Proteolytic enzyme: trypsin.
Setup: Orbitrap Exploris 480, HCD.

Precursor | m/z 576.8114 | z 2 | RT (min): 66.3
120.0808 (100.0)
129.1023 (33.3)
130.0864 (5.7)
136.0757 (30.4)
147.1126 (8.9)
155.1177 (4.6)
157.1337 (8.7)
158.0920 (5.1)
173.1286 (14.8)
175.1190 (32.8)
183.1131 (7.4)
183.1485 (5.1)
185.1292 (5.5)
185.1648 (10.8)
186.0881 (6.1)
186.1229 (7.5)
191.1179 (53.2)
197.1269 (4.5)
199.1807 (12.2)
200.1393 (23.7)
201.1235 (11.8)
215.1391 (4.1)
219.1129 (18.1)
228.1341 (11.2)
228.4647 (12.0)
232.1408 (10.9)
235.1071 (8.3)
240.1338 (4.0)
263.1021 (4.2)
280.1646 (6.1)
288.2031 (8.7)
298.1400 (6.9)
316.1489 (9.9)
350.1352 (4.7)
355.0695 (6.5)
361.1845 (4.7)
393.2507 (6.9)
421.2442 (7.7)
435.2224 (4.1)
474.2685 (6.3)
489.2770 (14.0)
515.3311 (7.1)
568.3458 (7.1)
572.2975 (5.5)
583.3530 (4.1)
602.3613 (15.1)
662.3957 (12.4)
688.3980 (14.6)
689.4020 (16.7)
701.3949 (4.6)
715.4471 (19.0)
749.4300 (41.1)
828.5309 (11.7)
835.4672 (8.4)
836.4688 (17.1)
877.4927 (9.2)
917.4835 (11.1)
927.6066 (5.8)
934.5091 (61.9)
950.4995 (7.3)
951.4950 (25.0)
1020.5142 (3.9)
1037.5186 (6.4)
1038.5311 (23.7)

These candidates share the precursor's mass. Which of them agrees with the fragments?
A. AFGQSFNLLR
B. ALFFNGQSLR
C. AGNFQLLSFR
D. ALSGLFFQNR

Option: A; peptide: AFGQSFNLLR. For the b and y ions, the match counts are 8 for A, 3 for B, 1 for C and 2 for D.

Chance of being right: 99%
Explained peaks:
- 120.0808: immonium F
- 158.0920: y1-17
- 175.1190: y1
- 186.0881: internal GQ
- 191.1179: a2
- 200.1393: internal NL-28
- 219.1129: b2
- 228.1341: internal NL
- 235.1071: internal SF
- 288.2031: y2
- 515.3311: y4
- 662.3957: y5
- 749.4300: y6
- 877.4927: y7
- 917.4835: y8-17
- 934.5091: y8